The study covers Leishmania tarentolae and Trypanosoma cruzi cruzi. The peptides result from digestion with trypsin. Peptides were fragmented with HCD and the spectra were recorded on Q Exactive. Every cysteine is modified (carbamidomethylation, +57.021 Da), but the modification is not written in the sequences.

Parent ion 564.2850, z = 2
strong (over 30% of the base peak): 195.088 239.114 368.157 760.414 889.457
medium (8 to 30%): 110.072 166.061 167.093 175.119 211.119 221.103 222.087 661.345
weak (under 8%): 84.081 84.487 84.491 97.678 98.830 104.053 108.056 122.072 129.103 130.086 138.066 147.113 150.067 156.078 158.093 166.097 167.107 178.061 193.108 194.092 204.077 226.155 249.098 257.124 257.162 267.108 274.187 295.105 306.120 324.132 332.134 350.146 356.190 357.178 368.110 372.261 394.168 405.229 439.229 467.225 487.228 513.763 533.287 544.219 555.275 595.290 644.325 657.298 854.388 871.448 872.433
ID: THEVQQMVR
Match confidence: 99%
Modifications: none | Molecular formula: C46H78N16O15S | Calculated monoisotopic mass: 1126.5553 Da | Precursor error: +0.1 ppm | Cleavages seen: 8 of 8 | Protein match: Uncharacterized protein (LtaPh_2007100, A0A640KFB2) | Protein's organism: Leishmania tarentolae | Observed mass: 1126.555 Da | Order not fixed by the main ion series: none
Matched peaks:
ion	m/z
b2	239.114
y7	889.457
y6	760.414
b3	368.157
imm(H)	110.072
y5	661.345
y1	175.119
a2	211.119
b2-H2O	221.103
internal HE	267.108
y4	533.287
y8^2+	513.763
b4	467.225
y7-H2O	871.448
b3-H2O	350.146
y3	405.229
y2	274.187
y2-NH3	257.162
y7-NH3	872.433
y5-NH3	644.325
internal HE-H2O	249.098
y1-NH3	158.093
b7	854.388
imm(M)	104.053
a4	439.229
internal QQ	257.124
precursor-H2O^2+	555.275
internal EVQ	357.178